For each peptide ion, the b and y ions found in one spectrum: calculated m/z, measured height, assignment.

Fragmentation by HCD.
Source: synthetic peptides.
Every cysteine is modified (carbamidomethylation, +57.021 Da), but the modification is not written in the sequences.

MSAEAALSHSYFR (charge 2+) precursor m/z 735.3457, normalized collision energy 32
175.119 = 130 y1+
219.080 = 170 b2+
290.117 = 160 b3+
322.187 = 70 y2+
398.690 = 60 y6++
419.159 = 120 b4+
455.233 = 60 y7++
485.251 = 100 y3+
490.197 = 60 b5+
490.751 = 90 y8++
526.270 = 180 y9++
561.234 = 80 b6+
572.283 = 280 y4+
590.791 = 90 y10++
626.309 = 210 y11++
669.826 = 220 y12++
674.318 = 20 b7+
709.342 = 380 y5+
761.350 = 20 b8+
796.374 = 999 y6+
898.409 = 20 b9+
909.458 = 749 y7+
980.495 = 789 y8+
985.441 = 20 b10+
1051.532 = 729 y9+
1180.575 = 300 y10+
1251.612 = 220 y11+
1338.644 = 140 y12+

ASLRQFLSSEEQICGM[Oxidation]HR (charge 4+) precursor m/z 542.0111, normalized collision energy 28
159.076 = 54 b2+
175.119 = 71 y1+
312.178 = 36 y2+
352.198 = 89 b6++
408.740 = 54 b7++
452.256 = 54 b8++
459.213 = 71 y3+
516.235 = 125 y4+
523.729 = 125 y8++
556.320 = 107 b5+
588.250 = 143 y9++
631.766 = 250 y10++
631.961 = 36 y15+++
664.309 = 54 b17+++
669.656 = 107 y16+++
675.282 = 999 y11++
676.265 = 482 y5+
698.667 = 89 y17+++
703.389 = 518 b6+
789.349 = 143 y6+
816.473 = 125 b7+
903.505 = 18 b8+
917.408 = 54 y7+
1046.451 = 18 y8+

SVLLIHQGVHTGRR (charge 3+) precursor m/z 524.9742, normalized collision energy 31
175.119 = 60 y1+
187.108 = 250 b2+
300.192 = 210 b3+
313.678 = 10 y5++
391.723 = 30 y7++
413.276 = 60 b4+
455.752 = 90 y8++
489.289 = 10 y4+
524.281 = 539 y9++
580.823 = 609 y10++
637.365 = 619 y11++
693.907 = 999 y12++
743.442 = 20 y13++

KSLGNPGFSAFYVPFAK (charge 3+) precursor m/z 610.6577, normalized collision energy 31
147.113 = 190 y1+
183.113 = 30 y3++
218.150 = 130 y2+
327.682 = 100 b7++
365.218 = 50 y3+
436.239 = 50 y7++
444.732 = 40 b9++
462.271 = 999 y4+
500.283 = 150 b5+
561.340 = 260 y5+
654.357 = 350 b7+
724.403 = 380 y6+
801.425 = 200 b8+
871.471 = 430 y7+
888.457 = 110 b9+
942.508 = 210 y8+
959.495 = 170 b10+
1029.540 = 130 y9+
1106.563 = 60 b11+

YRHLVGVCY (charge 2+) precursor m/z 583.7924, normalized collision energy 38
182.081 = 290 y1+
285.661 = 130 b4++
320.172 = 310 b2+
335.195 = 90 b5++
342.112 = 979 y2+
363.706 = 330 b6++
413.240 = 90 b7++
457.231 = 579 b3+
493.255 = 10 b8++
570.315 = 519 b4+
669.383 = 340 b5+
726.405 = 999 b6+
825.473 = 390 b7+
985.504 = 20 b8+
1003.514 = 20 y8+

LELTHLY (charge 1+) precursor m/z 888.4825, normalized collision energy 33
243.134 = 300 b2+
295.165 = 80 y2+
356.218 = 100 b3+
432.224 = 779 y3+
457.266 = 130 b4+
533.272 = 260 y4+
594.325 = 999 b5+
646.356 = 140 y5+
707.409 = 769 b6+
775.398 = 30 y6+

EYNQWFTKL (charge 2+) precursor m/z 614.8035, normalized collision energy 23
132.102 = 250 y1+
260.197 = 839 y2+
293.113 = 270 b2+
361.245 = 809 y3+
407.156 = 80 b3+
411.729 = 30 y6++
468.751 = 160 y7++
508.313 = 999 y4+
535.215 = 110 b4+
549.256 = 100 b8++
550.282 = 80 y8++
694.392 = 919 y5+
721.294 = 160 b5+
822.451 = 320 y6+
868.362 = 180 b6+
936.494 = 869 y7+
969.410 = 200 b7+
1097.505 = 50 b8+
1099.557 = 40 y8+

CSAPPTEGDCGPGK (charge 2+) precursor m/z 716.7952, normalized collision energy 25
248.070 = 70 b2+
301.187 = 10 y3+
319.107 = 230 b3+
416.160 = 20 b4+
509.219 = 20 y10++
518.239 = 20 y5+
557.745 = 999 y11++
593.264 = 140 y12++
690.288 = 50 y7+
743.303 = 20 b7+
819.330 = 20 y8+
920.378 = 20 y9+
1017.431 = 110 y10+
1114.483 = 470 y11+
1185.521 = 50 y12+

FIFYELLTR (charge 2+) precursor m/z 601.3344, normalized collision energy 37
175.119 = 140 y1+
261.160 = 270 b2+
276.167 = 70 y2+
389.251 = 80 y3+
408.228 = 20 b3+
502.335 = 250 y4+
631.377 = 330 y5+
794.441 = 440 y6+
941.509 = 999 y7+
1054.593 = 50 y8+

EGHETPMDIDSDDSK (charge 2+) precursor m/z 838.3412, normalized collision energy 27
147.113 = 20 y1+
234.145 = 230 y2+
324.130 = 240 b3+
349.172 = 60 y3+
453.173 = 310 b4+
551.231 = 160 y5+
554.221 = 559 b5+
666.258 = 120 y6+
745.309 = 529 y13++
773.820 = 80 y14++
779.342 = 150 y7+
782.314 = 30 b7+
894.369 = 80 y8+
897.341 = 80 b8+
1010.425 = 40 b9+
1025.409 = 30 y9+
1122.462 = 999 y10+
1125.452 = 80 b10+
1223.510 = 430 y11+
1352.552 = 170 y12+
1442.538 = 70 b13+

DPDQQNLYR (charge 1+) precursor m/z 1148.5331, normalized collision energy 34
175.119 = 80 y1+
213.087 = 10 b2+
328.114 = 10 b3+
338.182 = 20 y2+
451.266 = 20 y3+
456.173 = 30 b4+
565.309 = 20 y4+
584.231 = 30 b5+
693.368 = 20 y5+
698.274 = 30 b6+
811.358 = 30 b7+
821.426 = 400 y6+
936.453 = 40 y7+
1033.506 = 999 y8+